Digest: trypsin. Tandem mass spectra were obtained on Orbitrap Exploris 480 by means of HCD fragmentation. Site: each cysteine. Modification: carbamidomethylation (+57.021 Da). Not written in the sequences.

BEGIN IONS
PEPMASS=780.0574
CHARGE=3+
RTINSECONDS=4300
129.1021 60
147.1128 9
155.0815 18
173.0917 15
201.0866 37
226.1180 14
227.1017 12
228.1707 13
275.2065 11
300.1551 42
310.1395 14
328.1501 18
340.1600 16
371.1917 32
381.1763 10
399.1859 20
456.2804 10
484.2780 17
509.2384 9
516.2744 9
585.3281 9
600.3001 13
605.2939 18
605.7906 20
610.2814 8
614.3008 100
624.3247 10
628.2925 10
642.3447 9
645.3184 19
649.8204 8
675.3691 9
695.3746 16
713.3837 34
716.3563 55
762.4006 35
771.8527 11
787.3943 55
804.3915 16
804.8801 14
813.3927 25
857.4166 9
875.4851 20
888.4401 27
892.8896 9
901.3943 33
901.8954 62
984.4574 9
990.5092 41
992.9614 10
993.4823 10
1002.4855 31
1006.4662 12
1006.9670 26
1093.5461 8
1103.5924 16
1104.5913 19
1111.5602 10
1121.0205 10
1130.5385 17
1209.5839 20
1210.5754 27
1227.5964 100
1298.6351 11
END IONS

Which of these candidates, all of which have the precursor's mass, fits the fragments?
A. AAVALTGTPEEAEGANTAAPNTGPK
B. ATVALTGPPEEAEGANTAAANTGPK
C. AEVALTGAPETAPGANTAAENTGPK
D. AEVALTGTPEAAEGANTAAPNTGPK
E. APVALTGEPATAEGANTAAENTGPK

(C)
For the b and y ions, the match counts are 7 for A, 4 for B, 21 for C, 13 for D and 8 for E.

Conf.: 99%
Fragment matches:
y(1)+ 147.11
y(5)+ 516.27
y(6)+ 645.32
y(7)+ 716.36
y(8)+ 787.39
y(9)+ 888.44
y(10)+ 1002.49
y(12)+ 1130.54
y(13)+ 1227.60
y(13)++ 614.30
y(14)+ 1298.64
y(14)++ 649.82
y(17)++ 813.39
b(2)+ 201.09
b(3)+ 300.16
b(4)+ 371.19
b(5)+ 484.28
b(6)+ 585.33
b(7)+ 642.34
b(8)+ 713.38
b(12)+ 1111.56
y(1)-H2O+ 129.10
y(6)-NH3+ 628.29
y(13)-H2O+ 1209.58
y(13)-NH3+ 1210.58
y(13)-H2O++ 605.29
y(13)-NH3++ 605.79
y(17)-H2O++ 804.39
y(17)-NH3++ 804.88
b(8)-H2O+ 695.37
b(12)-H2O+ 1093.55
a(2)+ 173.09
a(5)+ 456.28
internal PG 155.08
internal GAP 226.12
internal PE 227.10
internal PET-H2O 310.14
internal PET 328.15
internal PGAN 340.16
internal APET 399.19